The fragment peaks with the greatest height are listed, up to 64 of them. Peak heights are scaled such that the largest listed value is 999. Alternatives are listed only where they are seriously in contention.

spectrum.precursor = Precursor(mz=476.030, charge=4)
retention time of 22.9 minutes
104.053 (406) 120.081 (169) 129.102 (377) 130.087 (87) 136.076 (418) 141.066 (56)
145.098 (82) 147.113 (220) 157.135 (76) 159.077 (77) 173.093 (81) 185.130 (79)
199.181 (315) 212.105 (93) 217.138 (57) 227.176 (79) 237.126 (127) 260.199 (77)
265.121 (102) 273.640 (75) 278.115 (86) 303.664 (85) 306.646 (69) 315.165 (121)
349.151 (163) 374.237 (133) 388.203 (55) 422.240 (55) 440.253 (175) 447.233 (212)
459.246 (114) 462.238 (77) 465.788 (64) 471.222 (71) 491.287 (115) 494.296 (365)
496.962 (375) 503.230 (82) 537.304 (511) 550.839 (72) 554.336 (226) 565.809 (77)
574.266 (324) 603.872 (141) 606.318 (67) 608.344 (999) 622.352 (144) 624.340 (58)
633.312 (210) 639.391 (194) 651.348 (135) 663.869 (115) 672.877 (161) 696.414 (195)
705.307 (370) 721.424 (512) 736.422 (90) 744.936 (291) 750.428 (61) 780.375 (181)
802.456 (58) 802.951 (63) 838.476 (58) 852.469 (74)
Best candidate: IIADPNAVVNRHEILVK, confident, 99%
Modified residues: none | Molecular formula: C85H145N25O24 | Calculated monoisotopic mass: 1900.0894 Da | Matched intensity: 31% | Source protein: L-aspartate dehydrogenase (nadX, Q6LZ92) | Location: 207-223 | Order taken from the database: V9-V16
Peak labels:
- 147.11: y(1)
- 554.34: y(9)²⁺
- 603.87: y(10)²⁺
- 639.39: y(11)²⁺
- 696.41: y(12)²⁺
- 744.94: y(13)²⁺
- 496.96: y(13)³⁺
- 802.46: y(14)²⁺
- 227.18: b(2)
- 624.34: b(6)
- 129.10: y(1)-H2O
- 130.09: y(1)-NH3
- 721.42: y(6)-NH3
- 736.42: y(13)-NH3²⁺
- 606.32: b(6)-H2O
- 199.18: a(2)
- 802.95: y(14)²⁺+i
Apparently also in the isolation window: MKQDAMLAYNLK [z=3] - y(2) 260.20, b(3) 388.20, b(4) 503.23, y(4) 537.30, b(5) 574.27, y(5) 608.34, b(6) 705.31, y(7) 852.47

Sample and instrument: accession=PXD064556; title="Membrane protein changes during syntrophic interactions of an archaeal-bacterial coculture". The study covers Nitratidesulfovibrio vulgaris str. Hildenborough and Methanococcus maripaludis S2. Sample conditions: treatment: monoculture; material: whole cells; medium: CCMA medium, anaerobic, 37 °C; time: stationary phase. The peptides come from proteins digested with trypsin. MS2 spectra: HCD, acquired on Orbitrap Exploris 480.